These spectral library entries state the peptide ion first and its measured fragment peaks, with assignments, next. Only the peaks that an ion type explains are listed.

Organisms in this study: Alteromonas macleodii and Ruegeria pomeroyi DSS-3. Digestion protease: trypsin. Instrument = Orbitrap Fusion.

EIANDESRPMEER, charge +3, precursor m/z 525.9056
158.092: 6 = y1-NH3
175.119: 28 = y1
186.087: 10 = internal-AN
215.139: 71 = a2
225.123: 10 = b2-H2O
230.077: 4 = internal-ND
243.134: 7 = b2
296.160: 4 = b3-H2O
301.114: 4 = internal-AND
304.161: 51 = y2
331.152: 5 = y5++
409.203: 5 = y6++
433.204: 4 = y3
452.719: 44 = y7++
508.235: 12 = y8-H2O++
517.240: 39 = y8++
566.244: 4 = y9-NH3++
574.753: 40 = y9++
623.262: 21 = y10-NH3++
631.774: 47 = y10++
658.780: 24 = y11-NH3++
661.296: 33 = y5
667.292: 100 = y11++
723.833: 4 = y12++
887.403: 6 = y7-NH3
1131.471: 4 = y9-NH3
ID confidence: 99%

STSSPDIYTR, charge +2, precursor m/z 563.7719
157.061: 6 = internal-SS-H2O
161.092: 38 = a2
171.076: 27 = b2-H2O
175.071: 4 = internal-SS
175.119: 14 = y1
185.092: 5 = internal-SP
189.087: 40 = b2
213.087: 19 = internal-PD
258.108: 25 = b3-H2O
259.140: 4 = y2-NH3
276.167: 7 = y2
282.108: 4 = internal-SPD-H2O
300.118: 6 = internal-SPD
326.171: 7 = internal-PDI
345.140: 12 = b4-H2O
382.700: 40 = y6++
417.211: 3 = y7-H2O++
422.202: 5 = y3-NH3
426.216: 4 = y7++
439.230: 21 = y3
460.726: 4 = y8-H2O++
552.314: 56 = y4
667.340: 24 = y5
747.368: 5 = y6-NH3
764.393: 100 = y6
851.425: 30 = y7
920.446: 4 = y8-H2O
938.457: 78 = y8
ID confidence: 99%

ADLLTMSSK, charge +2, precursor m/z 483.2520
159.076: 24 = a2
187.071: 32 = b2
199.180: 21 = internal-LL-CO
205.100: 10 = internal-TM-CO
215.139: 8 = internal-LT
216.133: 7 = y2-H2O
227.175: 7 = internal-LL
233.095: 11 = internal-TM
234.144: 29 = y2
272.159: 9 = a3
300.154: 34 = b3
303.166: 6 = y3-H2O
320.127: 5 = internal-TMS
321.176: 58 = y3
328.224: 5 = internal-LLT
381.213: 4 = y7-H2O++
434.206: 5 = y4-H2O
452.216: 29 = y4
535.255: 7 = y5-H2O
553.264: 100 = y5
648.338: 13 = y6-H2O
666.347: 67 = y6
779.431: 29 = y7
894.459: 11 = y8
ID confidence: 99%

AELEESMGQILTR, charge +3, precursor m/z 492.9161
158.092: 21 = y1-NH3
173.092: 32 = a2
175.119: 100 = y1
186.087: 19 = internal-GQ
197.128: 26 = internal-LT-H2O
201.087: 53 = b2
215.138: 35 = internal-LT
243.134: 27 = internal-EL
276.166: 34 = y2
372.177: 8 = internal-ELE
389.250: 90 = y3
502.334: 76 = y4
630.389: 10 = y5
670.384: 20 = y6-NH3
687.413: 48 = y6
ID confidence: 99%

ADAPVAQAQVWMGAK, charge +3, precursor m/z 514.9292
159.076: 40 = a2
159.091: 49 = W immonium
169.097: 20 = internal-AP
169.133: 86 = internal-PV-CO
171.112: 14 = internal-VA
187.071: 87 = b2
197.128: 58 = internal-PV
200.103: 56 = internal-AQ
218.149: 14 = y2
258.108: 24 = b3
268.165: 49 = internal-APV
271.139: 12 = internal-AQA
275.171: 66 = y3
284.123: 15 = internal-DAP
286.154: 14 = internal-VW
288.135: 13 = y5-NH3++
299.170: 12 = internal-VAQ
355.160: 22 = b4
383.194: 17 = internal-DAPV
396.224: 28 = internal-PVAQ
406.211: 78 = y4
436.219: 17 = b5-H2O
454.228: 41 = b5
467.262: 23 = internal-PVAQA
525.267: 17 = b6
592.290: 100 = y5
595.319: 16 = internal-PVAQAQ
691.357: 77 = y6
802.391: 24 = y7-NH3
819.415: 22 = y7
890.458: 39 = y8
1089.542: 28 = y10
ID confidence: 99%